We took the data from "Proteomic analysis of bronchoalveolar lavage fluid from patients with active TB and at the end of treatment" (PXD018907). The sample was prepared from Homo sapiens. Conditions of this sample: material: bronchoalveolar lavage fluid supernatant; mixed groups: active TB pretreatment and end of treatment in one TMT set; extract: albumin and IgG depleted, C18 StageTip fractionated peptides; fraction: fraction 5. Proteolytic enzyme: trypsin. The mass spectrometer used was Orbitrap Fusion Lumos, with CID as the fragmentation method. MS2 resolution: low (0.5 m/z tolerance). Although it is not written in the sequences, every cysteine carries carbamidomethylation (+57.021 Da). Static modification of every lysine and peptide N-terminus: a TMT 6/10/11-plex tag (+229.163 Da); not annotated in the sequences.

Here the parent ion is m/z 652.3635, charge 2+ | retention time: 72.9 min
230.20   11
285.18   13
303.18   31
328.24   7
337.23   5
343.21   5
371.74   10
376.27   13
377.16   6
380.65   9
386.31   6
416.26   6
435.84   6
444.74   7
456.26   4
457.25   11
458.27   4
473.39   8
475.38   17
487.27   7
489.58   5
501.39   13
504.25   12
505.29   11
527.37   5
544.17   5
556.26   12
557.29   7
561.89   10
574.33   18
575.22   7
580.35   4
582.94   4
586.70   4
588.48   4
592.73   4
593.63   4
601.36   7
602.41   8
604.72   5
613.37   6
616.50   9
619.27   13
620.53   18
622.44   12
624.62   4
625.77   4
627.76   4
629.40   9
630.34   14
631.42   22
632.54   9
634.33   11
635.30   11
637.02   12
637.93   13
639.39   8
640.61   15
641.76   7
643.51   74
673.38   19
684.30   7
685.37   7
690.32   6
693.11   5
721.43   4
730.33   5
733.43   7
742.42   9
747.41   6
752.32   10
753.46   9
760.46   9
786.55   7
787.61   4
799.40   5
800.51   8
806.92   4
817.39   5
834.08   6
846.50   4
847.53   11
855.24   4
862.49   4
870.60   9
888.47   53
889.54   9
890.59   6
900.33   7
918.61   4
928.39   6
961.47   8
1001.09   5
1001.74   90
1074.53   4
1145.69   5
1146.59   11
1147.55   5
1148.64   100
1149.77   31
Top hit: GVTSVSQIFH
Confidence in the match: 99%
Other possibilities: none
Modifications: only the fixed ones | Calculated mass: 1302.7135 Da | Precursor error: -0.8 ppm | Species: Homo sapiens | Neutral mass: 1302.712 Da | Peptide ends: one end was not made by the enzyme | Residues whose order the peaks leave open: G1-V2
What each peak is: y2 303.18, y3 416.26, y5 631.42, y6 730.33, y7 817.39, b2 386.31, b3 487.27, b4 574.33, b5 673.38, b6 760.46, b7 888.47, b8 1001.74, b9 1148.64, y2-18 285.18, y5-18 613.37, y7-18 799.40, b4-18 556.26, b6-18 742.42, parent-18^2 643.51, b4 isotope 575.22, y5 isotope 632.54, b7 isotope 889.54, b9 isotope 1149.77